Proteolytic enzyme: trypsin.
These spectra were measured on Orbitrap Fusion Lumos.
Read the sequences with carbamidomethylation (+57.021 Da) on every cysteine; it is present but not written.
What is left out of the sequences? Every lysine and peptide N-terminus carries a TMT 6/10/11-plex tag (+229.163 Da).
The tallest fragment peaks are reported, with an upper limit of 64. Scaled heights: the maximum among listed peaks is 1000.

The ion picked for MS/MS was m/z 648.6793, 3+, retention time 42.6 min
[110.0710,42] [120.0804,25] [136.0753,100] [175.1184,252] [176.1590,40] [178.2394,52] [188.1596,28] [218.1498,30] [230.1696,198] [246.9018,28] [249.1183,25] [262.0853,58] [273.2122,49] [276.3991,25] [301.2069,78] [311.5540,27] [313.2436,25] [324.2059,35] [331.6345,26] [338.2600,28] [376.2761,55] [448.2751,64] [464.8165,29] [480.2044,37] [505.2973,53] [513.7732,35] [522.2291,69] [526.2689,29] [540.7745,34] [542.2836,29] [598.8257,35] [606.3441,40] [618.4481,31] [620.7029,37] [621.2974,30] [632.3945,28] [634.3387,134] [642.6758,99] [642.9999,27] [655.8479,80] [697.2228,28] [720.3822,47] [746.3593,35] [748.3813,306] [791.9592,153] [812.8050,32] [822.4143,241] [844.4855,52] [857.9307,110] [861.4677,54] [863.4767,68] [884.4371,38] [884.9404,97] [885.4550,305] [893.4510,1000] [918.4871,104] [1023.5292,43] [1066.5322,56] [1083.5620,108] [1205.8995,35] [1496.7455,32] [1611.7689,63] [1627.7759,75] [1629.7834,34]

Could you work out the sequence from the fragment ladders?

Charge 3+ and m/z 648.6793 put the neutral mass of the precursor at 1943.016 Da.

From the C-terminus, the y series, with water plus one proton (19.018) as its origin:
y1 175.1184: +156.1006 = R
y? 863.4767: +688.3583 = residues not identified by this step
y? 1083.5620: +220.0853 = possibly G + Y
y? 1496.7455: +413.1835 = residues not identified by this step
Step from the last y ion to MH+: 447.28 = possibly A + F, after taking off the terminal +229.16

Stepping through the b ions from the N-terminus, beginning from a proton (1.007):
b1 301.2069: +300.1996 = A with the terminal +229.16
b2 448.2751: +147.0682 = F
b3 505.2973: +57.0222 = G
b4 634.3387: +129.0414 = E
b5 748.3813: +114.0426 = N
b6 861.4677: +113.0864 = L/I
b7 918.4871: +57.0194 = G

From b 918.4871, y 863.4767 and the neutral mass: 163.07 = Y

So far the sequence reads AFGENLGY[688.3583]R, with masses in place of the unread parts. Leu and Ile weigh the same, so both are written L.

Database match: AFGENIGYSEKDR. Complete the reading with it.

688.3583 Da is SEK(+229.16)D, whose residues add up to 688.359.
Peptide mass: 1943.015 Da (calculated).

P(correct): 0.99
Identified fragments: 120.0804 Imm-F | 136.0753 Imm-Y | 175.1184 y1 | 230.1696 cleaved tag | 273.2122 a1 | 301.2069 b1 | 324.2059 y3^2+ | 448.2751 b2 | 505.2973 b3 | 513.7732 y6^2+ | 542.2836 y7^2+ | 598.8257 y8^2+ | 606.3441 a4 | 634.3387 b4 | 642.6758 p-H2O^3+ | 642.9999 p-NH3^3+ | 655.8479 y9^2+ | 720.3822 a5 | 748.3813 b5 | 822.4143 y12^2+ | 861.4677 b6 | 863.4767 y5 | 885.4550 b12^2+ | 918.4871 b7 | 1066.5322 y7-NH3 | 1083.5620 y7 | 1496.7455 y11